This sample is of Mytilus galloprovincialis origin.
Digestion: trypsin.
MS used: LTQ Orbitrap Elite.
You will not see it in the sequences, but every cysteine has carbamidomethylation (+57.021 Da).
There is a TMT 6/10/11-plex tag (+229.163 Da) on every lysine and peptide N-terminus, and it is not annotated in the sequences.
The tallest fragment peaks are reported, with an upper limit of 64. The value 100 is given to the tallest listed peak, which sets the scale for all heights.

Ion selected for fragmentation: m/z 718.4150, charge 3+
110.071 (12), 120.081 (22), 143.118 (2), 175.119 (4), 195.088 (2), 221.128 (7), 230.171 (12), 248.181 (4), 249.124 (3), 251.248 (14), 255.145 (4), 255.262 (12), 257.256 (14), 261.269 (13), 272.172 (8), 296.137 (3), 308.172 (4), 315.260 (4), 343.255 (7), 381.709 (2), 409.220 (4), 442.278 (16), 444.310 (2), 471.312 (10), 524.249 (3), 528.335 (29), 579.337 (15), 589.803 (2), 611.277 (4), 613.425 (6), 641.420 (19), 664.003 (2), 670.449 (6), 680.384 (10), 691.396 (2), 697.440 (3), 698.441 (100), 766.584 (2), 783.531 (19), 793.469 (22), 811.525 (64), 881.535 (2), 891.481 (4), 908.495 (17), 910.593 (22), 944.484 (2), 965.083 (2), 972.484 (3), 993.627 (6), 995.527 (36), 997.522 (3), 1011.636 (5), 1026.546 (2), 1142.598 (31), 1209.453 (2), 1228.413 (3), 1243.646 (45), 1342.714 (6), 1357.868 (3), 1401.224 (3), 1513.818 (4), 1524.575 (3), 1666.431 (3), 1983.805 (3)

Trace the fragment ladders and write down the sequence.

At charge 3+, a precursor m/z of 718.4150 gives a neutral mass of 2152.223 Da.

The y ladder begins at 19.018 (water plus a proton) and is read from the C-terminus:
y1 175.119: +156.101 = R
y2 272.172: +97.053 = P
y4 442.278: +170.106 = a gap, perhaps A + V, or G + L/I
y5 579.337: +137.059 = H
y6 680.384: +101.047 = T
y7 793.469: +113.085 = L/I
y8 908.495: +115.026 = D
y9 995.527: +87.032 = S
y10 1142.598: +147.071 = F
y11 1243.646: +101.048 = T
y12 1342.714: +99.068 = V
Taking the last y ion from MH+ leaves 810.52 = an unassigned stretch

b ladder (N-terminus first), start = proton (1.007):
b1 343.255: +342.248 = L/I with the terminal +229.16
b2 471.312: +128.057 = Q
b3 528.335: +57.023 = G
b4 641.420: +113.085 = L/I
b5 698.441: +57.021 = G
b6 811.525: +113.084 = L/I
b7 910.593: +99.068 = V
b8 1011.636: +101.043 = T

Partial sequence: LQGLGLVTFSDLTH<gap 170.106>PR. L = Leu or Ile.

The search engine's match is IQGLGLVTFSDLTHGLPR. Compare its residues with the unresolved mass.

170.106 = GL (calculated 170.106)
Peptide mass: 2152.221 Da (calculated).

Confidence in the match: 99%
Interpreted peaks: 175.119: y1, 272.172: y2, 442.278: y4, 579.337: y5, 680.384: y6, 793.469: y7, 908.495: y8, 995.527: y9, 1142.598: y10, 1243.646: y11, 1342.714: y12, 343.255: b1, 471.312: b2, 528.335: b3, 641.420: b4, 698.441: b5, 811.525: b6, 910.593: b7, 1011.636: b8, 255.145: y2-NH3, 993.627: b8-H2O, 315.260: a1, 613.425: a4, 670.449: a5, 783.531: a6, 195.088: HG internal, 221.128: TF-CO internal, 249.124: TF internal, 296.137: THG internal, 308.172: HGL internal, 409.220: LTHG internal, 110.071: imm. H, 120.081: imm. F, 230.171: cleaved tag